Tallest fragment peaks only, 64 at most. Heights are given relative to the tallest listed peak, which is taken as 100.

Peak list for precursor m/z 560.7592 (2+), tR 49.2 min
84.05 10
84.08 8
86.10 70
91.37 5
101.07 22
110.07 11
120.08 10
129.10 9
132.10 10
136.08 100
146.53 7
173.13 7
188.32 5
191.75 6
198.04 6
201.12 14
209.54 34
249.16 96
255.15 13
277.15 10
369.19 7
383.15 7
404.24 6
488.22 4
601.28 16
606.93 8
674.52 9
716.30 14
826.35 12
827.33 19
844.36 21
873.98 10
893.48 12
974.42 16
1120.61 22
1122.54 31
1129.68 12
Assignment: YLQDTMNHV (almost certain)
Chemical formula: C48H73N13O16S
Monoisotopic mass: 1119.5019 Da
Cleavages seen: 5 of 8
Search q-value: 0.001
From protein: Serine/threonine-protein kinase mTOR (MTOR, P42345)
Species: Homo sapiens
Observed mass: 1119.504 Da
Ion assignments:
84.05 10 Q-NH3 immonium
84.08 8 ?
86.10 70 L/I immonium
91.37 5 ?
101.07 22 Q immonium
110.07 11 H immonium
120.08 10 ?
129.10 9 ?
132.10 10 ?
136.08 100 Y immonium
146.53 7 ?
173.13 7 ?
188.32 5 ?
191.75 6 ?
198.04 6 ?
201.12 14 ?
209.54 34 ?
249.16 96 a2
255.15 13 y2
277.15 10 b2
369.19 7 y3
383.15 7 internal MNH
404.24 6 ?
488.22 4 ?
601.28 16 y5
606.93 8 ?
674.52 9 ?
716.30 14 y6
826.35 12 y7-H2O
827.33 19 y7-NH3
844.36 21 y7
873.98 10 ?
893.48 12 ?
974.42 16 ?
1120.61 22 ?
1122.54 31 ?
1129.68 12 ?

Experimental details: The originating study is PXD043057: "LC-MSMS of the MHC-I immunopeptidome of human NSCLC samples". Organism of origin: Homo sapiens. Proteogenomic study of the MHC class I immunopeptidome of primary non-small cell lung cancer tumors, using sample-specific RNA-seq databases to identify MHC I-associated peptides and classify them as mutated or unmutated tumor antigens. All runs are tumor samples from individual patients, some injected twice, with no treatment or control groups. The sample: material: lung tumor tissue; clinical group: non-small cell lung carcinoma; extract: MHC class I immunoprecipitation (W6/32), eluted peptides. Which protease was used? None; the peptides were measured undigested. MS instrument: orbitrap.